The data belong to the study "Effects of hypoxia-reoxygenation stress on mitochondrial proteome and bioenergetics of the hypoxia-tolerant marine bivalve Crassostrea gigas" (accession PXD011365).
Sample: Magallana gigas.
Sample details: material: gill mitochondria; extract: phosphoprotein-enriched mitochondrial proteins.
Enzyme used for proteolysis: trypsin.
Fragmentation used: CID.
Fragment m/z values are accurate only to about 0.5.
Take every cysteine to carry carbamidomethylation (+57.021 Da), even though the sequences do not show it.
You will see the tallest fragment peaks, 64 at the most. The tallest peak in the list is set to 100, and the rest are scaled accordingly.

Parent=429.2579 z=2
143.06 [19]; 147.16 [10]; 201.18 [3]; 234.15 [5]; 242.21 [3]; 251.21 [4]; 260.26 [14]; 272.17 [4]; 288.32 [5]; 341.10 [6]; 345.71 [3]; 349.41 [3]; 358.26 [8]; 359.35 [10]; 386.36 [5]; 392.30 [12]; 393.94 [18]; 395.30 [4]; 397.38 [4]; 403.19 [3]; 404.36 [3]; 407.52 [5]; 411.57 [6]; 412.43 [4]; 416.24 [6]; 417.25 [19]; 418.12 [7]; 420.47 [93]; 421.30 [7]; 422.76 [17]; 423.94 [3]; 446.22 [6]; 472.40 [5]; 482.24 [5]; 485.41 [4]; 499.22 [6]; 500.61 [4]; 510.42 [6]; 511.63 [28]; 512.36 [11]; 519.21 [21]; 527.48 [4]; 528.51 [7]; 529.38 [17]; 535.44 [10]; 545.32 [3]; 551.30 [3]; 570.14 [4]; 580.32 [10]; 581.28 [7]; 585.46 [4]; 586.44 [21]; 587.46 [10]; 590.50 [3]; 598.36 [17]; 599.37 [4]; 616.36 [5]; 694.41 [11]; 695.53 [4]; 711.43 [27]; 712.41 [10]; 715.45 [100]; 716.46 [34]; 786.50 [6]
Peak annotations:
y1 +K 147.16
y2 +I 260.26
y3 +V 359.35
y4 +L 472.40
y5 +N 586.44
y6 +E 715.45
y7 +A 786.50
y7++ 393.94
b2 +AA 143.06
b3 +E 272.17
b5 +NL 499.22
b6 +V 598.36
b7 +I 711.43
y2-H2O 242.21
b5-NH3 482.24
b6-H2O 580.32
b7-NH3 694.41
precursor-H2O++ 420.47
y5 13C 587.46
b6 13C 599.37
b7-NH3 13C 695.53
b7 13C 712.41
y6 13C 716.46
Top hit: AAENLVIK 0.99
Modified residues: none
Chemical formula: C38H68N10O12
Theoretical neutral mass: 856.5018 Da
Explained intensity: 60%